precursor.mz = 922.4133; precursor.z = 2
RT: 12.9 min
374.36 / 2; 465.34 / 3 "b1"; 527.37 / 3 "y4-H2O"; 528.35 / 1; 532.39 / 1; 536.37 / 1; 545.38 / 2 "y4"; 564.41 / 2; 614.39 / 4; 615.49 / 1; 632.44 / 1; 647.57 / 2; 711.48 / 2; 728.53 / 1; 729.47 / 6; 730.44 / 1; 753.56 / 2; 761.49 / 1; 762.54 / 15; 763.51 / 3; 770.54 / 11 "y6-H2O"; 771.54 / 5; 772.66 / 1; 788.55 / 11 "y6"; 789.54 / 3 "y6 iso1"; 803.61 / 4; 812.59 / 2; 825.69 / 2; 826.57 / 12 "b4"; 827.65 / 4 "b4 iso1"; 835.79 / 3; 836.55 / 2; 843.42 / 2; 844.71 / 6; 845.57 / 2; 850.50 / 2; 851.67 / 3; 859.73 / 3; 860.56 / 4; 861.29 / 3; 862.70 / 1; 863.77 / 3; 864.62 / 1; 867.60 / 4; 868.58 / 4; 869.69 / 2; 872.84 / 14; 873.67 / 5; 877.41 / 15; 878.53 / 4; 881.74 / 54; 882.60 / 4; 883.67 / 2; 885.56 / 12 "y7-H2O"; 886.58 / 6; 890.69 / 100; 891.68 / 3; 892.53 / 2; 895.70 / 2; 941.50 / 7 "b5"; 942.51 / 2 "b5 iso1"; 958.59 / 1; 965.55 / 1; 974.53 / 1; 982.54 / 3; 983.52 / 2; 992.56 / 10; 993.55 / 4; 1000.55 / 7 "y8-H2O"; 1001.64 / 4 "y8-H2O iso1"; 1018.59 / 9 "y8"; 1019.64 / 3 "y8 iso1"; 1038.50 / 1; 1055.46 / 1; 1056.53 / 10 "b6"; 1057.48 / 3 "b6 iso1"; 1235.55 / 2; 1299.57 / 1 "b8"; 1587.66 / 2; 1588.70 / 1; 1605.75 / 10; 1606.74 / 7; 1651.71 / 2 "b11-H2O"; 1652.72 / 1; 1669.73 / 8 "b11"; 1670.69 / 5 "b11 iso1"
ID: [iTRAQ8plex]-C[Carbamidomethyl]VM[Oxidation]DDDNEVRDR
Certainty: high, 99%
Mods: an iTRAQ 8-plex tag on the N-terminus, carbamidomethylation on C1 and oxidation on M3
Elemental formula: C64[13C]7H118N23[15N]O29S2
Theoretical neutral mass: 1842.8143 Da
Error: -1.2 ppm
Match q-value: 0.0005
Observed mass: 1842.812 Da
Order taken from the database: V2-D4, N7-E8, V9-D11

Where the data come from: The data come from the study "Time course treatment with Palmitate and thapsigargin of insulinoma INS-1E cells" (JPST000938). This sample is of Rattus rattus origin. The digestion used trypsin. The peptide ions were fragmented by CID; the mass spectrometer was LTQ Orbitrap Velos. Low-resolution MS/MS; allow 0.5 m/z on fragment masses.